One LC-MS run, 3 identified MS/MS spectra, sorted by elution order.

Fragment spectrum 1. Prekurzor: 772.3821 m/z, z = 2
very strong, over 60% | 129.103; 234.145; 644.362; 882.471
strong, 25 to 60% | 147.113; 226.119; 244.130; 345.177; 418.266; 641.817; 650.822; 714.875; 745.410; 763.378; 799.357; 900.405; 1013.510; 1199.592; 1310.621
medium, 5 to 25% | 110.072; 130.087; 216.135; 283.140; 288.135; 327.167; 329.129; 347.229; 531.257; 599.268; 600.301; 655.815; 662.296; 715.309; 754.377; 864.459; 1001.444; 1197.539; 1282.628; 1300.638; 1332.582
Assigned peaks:
- y(1) +K, 147.11
- y(2) +S, 234.15
- y(3) +L, 347.23
- y(4) +A, 418.27
- y(6) +PE, 644.36
- y(7) +T, 745.41
- y(8) +H, 882.47
- y(9) +M, 1013.51
- y(10) +W, 1199.59
- y(10)++, 600.30
- y(11) +T, 1300.64
- y(11)++, 650.82
- y(12)++ +K, 714.88
- b(2) +DK, 244.13
- b(3) +T, 345.18
- b(4) +W, 531.26
- b(5) +M, 662.30
- b(6) +H, 799.36
- b(7) +T, 900.41
- b(10) +PEA, 1197.54
- b(10)++, 599.27
- b(11) +L, 1310.62
- b(11)++, 655.82
- y(1)-H2O, 129.10
- y(1)-NH3, 130.09
- y(8)-H2O, 864.46
- y(11)-H2O, 1282.63
- y(11)-H2O++, 641.82
- b(2)-H2O, 226.12
- b(3)-H2O, 327.17
- a(2), 216.14
- prec-H2O++, 763.38
- TW internal, 288.14
- H immonium, 110.07
Shortlist:
- DKTWMHTPEALSK (firm)
Elemental formula: C68H106N18O21S

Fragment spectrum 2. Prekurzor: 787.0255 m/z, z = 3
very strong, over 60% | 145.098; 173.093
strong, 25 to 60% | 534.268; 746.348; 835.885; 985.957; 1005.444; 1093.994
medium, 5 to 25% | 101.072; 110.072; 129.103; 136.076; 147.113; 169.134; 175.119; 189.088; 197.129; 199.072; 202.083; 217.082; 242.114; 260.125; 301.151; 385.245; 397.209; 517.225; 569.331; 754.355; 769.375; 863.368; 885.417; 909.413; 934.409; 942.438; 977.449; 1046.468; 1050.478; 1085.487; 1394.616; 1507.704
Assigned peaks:
- y(1) +K, 147.11
- y(3) +SY, 397.21
- y(4) +H, 534.27
- y(6) +PD, 746.35
- y(7) +Y, 909.41
- y(8) +H, 1046.47
- y(11) +NSF, 1394.62
- y(12) +L, 1507.70
- y(12)++, 754.36
- y(13)++ +Y, 835.89
- y(14)++ +V, 885.42
- y(15)++ +N, 942.44
- y(16)++ +S, 985.96
- y(17)++ +E, 1050.48
- y(18)++ +S, 1093.99
- b(2) +TA, 173.09
- b(3) +S, 260.13
- y(1)-H2O, 129.10
- y(16)-NH3++, 977.45
- y(18)-NH3++, 1085.49
- b(3)-H2O, 242.11
- a(2), 145.10
- SE-CO internal, 189.09
- SE-H2O internal, 199.07
- SN internal, 202.08
- SE internal, 217.08
- SNV internal, 301.15
- H immonium, 110.07
- Y immonium, 136.08
Shortlist:
- TASESNVYLNSFHYPDHSYK (firm)
Elemental formula: C106H147N27O35

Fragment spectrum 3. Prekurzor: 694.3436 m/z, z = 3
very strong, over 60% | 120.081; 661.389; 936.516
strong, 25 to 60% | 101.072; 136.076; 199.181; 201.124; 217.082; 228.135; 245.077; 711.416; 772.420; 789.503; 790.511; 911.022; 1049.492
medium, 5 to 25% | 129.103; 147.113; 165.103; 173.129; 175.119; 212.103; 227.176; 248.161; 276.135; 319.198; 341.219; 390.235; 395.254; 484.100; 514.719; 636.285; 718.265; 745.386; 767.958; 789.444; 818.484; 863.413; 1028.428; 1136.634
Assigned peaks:
- y(1) +K, 147.11
- y(2) +T, 248.16
- y(3) +A, 319.20
- y(4) +A, 390.24
- y(7) +GTL, 661.39
- y(8) +Q, 789.44
- y(9) +F, 936.52
- y(11) +TV, 1136.63
- b(2) +DE, 245.08
- b(7), 718.27
- y(1)-H2O, 129.10
- y(8)-NH3, 772.42
- b(10)-H2O, 1028.43
- a(2), 217.08
- TV-CO internal, 173.13
- TV internal, 201.12
- VQ internal, 228.14
- FQ internal, 276.14
- Q immonium, 101.07
- F immonium, 120.08
Shortlist:
- DETGNNSVQTVFQGTLAATK (firm)
Elemental formula: C87H141N25O34

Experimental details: Species of origin: Homo sapiens. The sample: material: kidney tissue; method: LC-MS/MS, Q Exactive HF. The protease here was trypsin. Ion dissociation was performed by HCD.